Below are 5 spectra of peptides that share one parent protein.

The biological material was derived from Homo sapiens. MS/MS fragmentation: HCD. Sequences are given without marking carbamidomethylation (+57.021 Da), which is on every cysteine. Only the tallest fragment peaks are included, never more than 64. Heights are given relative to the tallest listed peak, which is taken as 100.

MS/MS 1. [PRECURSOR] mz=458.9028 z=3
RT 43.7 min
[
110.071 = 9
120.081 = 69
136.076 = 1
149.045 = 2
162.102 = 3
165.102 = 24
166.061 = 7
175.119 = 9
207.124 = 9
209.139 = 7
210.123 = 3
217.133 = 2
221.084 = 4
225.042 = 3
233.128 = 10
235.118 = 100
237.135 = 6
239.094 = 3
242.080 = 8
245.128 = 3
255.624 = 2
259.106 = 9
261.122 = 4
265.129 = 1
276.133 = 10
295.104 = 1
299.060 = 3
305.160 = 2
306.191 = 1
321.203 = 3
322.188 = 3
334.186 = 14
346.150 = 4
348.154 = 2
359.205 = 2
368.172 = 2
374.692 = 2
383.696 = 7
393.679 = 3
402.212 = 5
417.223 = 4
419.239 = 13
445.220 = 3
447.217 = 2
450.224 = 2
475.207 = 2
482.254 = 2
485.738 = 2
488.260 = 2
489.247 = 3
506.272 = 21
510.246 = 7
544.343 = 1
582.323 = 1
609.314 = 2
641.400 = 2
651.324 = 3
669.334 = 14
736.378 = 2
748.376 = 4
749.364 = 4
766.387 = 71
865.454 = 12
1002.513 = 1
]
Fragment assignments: y1 = 175.119, y2 = 322.188, y3 = 419.239, y3(2+) = 210.123, y4 = 506.272, y5 = 669.334, y6 = 766.387, y6(2+) = 383.696, y7 = 865.454, y8 = 1002.513, b2 = 276.133, b4 = 510.246, b4(2+) = 255.624, b5 = 609.314, b5(2+) = 305.160, y3-NH3 = 402.212, y4-H2O = 488.260, y4-NH3 = 489.247, y4-NH3(2+) = 245.128, y5-H2O = 651.324, y6-H2O = 748.376, y6-NH3 = 749.364, y6-H2O(2+) = 374.692, b2-NH3 = 259.106, internal PH-CO = 207.124, internal HV-CO = 209.139, internal PY-CO = 233.128, internal PH = 235.118, internal HV = 237.135, internal PY = 261.122, internal PHV = 334.186, internal PYS = 348.154, imm. H = 110.071, imm. F = 120.081, imm. Y = 136.076
Possible sequences:
#1 FQPHVPYSPFR (confidence 0.99)

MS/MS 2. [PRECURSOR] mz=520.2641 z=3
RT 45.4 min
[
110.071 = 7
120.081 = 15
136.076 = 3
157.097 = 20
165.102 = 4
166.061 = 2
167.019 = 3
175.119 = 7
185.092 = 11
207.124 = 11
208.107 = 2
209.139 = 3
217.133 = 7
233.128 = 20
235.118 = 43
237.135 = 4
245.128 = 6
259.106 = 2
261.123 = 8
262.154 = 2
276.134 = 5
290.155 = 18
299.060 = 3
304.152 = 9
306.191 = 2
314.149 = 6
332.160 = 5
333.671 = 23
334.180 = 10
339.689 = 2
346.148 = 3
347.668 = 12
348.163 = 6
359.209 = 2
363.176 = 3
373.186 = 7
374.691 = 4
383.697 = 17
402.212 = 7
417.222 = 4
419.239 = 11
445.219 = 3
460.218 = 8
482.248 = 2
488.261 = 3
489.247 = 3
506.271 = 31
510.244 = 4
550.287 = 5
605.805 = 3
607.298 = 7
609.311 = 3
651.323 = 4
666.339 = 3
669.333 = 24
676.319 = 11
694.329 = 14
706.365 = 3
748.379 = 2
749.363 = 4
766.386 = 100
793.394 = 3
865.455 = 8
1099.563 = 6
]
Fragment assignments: y1 = 175.119, y3 = 419.239, y4 = 506.271, y5 = 669.333, y6 = 766.386, y6(2+) = 383.697, y7 = 865.455, y9 = 1099.563, y9(2+) = 550.287, b2 = 185.092, b3 = 332.160, b4 = 460.218, b6 = 694.329, b6(2+) = 347.668, b7 = 793.394, y3-NH3 = 402.212, y4-H2O = 488.261, y4-NH3 = 489.247, y4-NH3(2+) = 245.128, y5-H2O = 651.323, y6-H2O = 748.379, y6-NH3 = 749.363, y6-H2O(2+) = 374.691, y10-NH3(2+) = 605.805, b3-H2O = 314.149, b6-H2O = 676.319, a2 = 157.097, a6 = 666.339, internal PH-CO = 207.124, internal HV-CO = 209.139, internal PY-CO = 233.128, internal PH = 235.118, internal HV = 237.135, internal PY = 261.123, internal FQ = 276.134, internal QPH = 363.176, internal PFQ = 373.186, internal FQPH = 510.244, internal PFQPH = 607.298, internal PFQPHV = 706.365, imm. H = 110.071, imm. F = 120.081, imm. Y = 136.076
Possible sequences:
#1 SPFQPHVPYSPFR (confidence 0.99)

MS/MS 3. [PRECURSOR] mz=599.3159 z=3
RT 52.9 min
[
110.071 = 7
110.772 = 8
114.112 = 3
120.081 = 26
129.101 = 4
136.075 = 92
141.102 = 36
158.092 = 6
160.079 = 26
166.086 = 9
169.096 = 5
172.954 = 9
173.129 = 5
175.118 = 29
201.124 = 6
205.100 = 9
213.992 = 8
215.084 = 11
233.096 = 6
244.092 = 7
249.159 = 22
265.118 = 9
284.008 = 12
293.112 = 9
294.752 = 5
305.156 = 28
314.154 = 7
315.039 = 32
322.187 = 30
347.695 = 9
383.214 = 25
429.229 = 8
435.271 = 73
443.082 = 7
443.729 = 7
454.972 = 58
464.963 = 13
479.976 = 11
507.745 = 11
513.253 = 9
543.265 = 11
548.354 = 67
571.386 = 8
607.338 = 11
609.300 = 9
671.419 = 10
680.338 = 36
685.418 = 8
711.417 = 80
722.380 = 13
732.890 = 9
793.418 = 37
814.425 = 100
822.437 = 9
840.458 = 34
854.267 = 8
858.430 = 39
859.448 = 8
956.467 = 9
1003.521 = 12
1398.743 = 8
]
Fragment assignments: y1 = 175.118, y2 = 322.187, y3 = 435.271, y4 = 548.354, y5 = 711.417, y6 = 840.458, y7 = 1003.521, y12(2+) = 814.425, b2 = 169.096, b6 = 680.338, b7 = 793.418, b9(2+) = 543.265, y1-NH3 = 158.092, y5-NH3(2+) = 347.695, a2 = 141.102, internal YE-CO = 265.118, internal YE = 293.112, internal PPREE = 609.300, internal PPREEI = 722.380, imm. F = 120.081, imm. Y = 136.075
Possible sequences:
#1 APPREEIYEYIIFR (confidence 0.99)

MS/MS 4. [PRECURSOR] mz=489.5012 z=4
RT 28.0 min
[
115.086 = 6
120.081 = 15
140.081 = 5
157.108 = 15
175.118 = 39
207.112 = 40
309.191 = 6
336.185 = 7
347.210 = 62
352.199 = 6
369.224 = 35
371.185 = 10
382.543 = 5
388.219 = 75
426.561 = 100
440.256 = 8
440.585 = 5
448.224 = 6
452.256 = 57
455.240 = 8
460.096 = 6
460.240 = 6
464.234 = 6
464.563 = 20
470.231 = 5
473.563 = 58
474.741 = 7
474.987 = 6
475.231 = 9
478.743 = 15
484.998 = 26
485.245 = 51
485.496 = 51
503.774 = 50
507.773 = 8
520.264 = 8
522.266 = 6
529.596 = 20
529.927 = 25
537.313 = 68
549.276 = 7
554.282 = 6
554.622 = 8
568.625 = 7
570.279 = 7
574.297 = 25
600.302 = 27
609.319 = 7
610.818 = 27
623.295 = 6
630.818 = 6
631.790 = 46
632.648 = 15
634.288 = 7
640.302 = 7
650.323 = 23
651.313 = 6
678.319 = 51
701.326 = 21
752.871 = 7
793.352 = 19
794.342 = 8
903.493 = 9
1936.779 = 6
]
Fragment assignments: y1 = 175.118, y3 = 369.224, y4 = 440.256, y5 = 537.313, y6(2+) = 347.210, y9(2+) = 503.774, y9(3+) = 336.185, y10(3+) = 388.219, y11(3+) = 426.561, y14(3+) = 522.266, y16(3+) = 600.302, b4 = 448.224, b5 = 549.276, b6 = 678.319, b7 = 793.352, b8(2+) = 475.231, b11(2+) = 631.790, b12(3+) = 473.563, b14(3+) = 529.596, y1-H2O = 157.108, y3-NH3 = 352.199, y11-NH3(2+) = 630.818, b12-NH3(2+) = 701.326, a6 = 650.323, precursor-H2O(4+) = 484.998, precursor-NH3(4+) = 485.245, imm. F = 120.081, precursor-NH3(4+) isotope = 485.496, b14(3+) isotope = 529.927
Possible sequences:
#1 RSFGTEDRPTDRPAPPR (confidence 0.99)

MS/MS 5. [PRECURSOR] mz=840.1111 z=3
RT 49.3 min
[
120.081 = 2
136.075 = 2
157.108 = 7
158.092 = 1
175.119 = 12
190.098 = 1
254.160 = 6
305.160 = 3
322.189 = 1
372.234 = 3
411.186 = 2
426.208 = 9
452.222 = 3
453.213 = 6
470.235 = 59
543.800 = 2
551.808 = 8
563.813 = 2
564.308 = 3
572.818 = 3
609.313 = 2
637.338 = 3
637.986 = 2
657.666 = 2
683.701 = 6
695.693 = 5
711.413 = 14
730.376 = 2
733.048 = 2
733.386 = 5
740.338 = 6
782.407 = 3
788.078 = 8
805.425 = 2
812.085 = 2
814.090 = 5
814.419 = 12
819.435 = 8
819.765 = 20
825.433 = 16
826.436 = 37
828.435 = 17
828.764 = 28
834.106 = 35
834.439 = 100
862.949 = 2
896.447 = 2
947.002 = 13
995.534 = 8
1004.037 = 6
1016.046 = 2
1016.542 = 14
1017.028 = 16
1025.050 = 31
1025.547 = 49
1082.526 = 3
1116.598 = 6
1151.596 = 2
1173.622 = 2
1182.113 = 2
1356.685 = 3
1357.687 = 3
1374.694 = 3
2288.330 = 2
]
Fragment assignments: y1 = 175.119, y2 = 322.189, y5 = 711.413, y8 = 1116.598, y10 = 1374.694, y12(2+) = 814.419, y13(2+) = 862.949, y15(2+) = 947.002, y16(2+) = 1025.050, y19(3+) = 788.078, b2 = 254.160, b4 = 470.235, b10(2+) = 572.818, b11(2+) = 637.338, y1-H2O = 157.108, y1-NH3 = 158.092, y2-NH3 = 305.160, y10-H2O = 1356.685, y10-NH3 = 1357.687, y12-H2O(2+) = 805.425, y16-H2O(2+) = 1016.046, y16-NH3(2+) = 1016.542, b4-H2O = 452.222, b4-NH3 = 453.213, b5-NH3 = 609.313, b10-H2O(2+) = 563.813, b10-NH3(2+) = 564.308, precursor-H2O(3+) = 834.106, precursor-NH3(3+) = 834.439, imm. F = 120.081, imm. Y = 136.075, y16(2+) isotope = 1025.547
Possible sequences:
#1 RPTDRPAPPREEIYEYIIFR (confidence 0.99)

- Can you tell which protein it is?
  Protein LSM14 homolog B (LSM14B, Q9BX40).

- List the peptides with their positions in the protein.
  RSFGTEDRPTDRPAPPR (44-60), RPTDRPAPPREEIYEYIIFR (51-70), APPREEIYEYIIFR (57-70), SPFQPHVPYSPFR (106-118), FQPHVPYSPFR (108-118).

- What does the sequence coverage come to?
  In residues: 40 of 385, or 10%.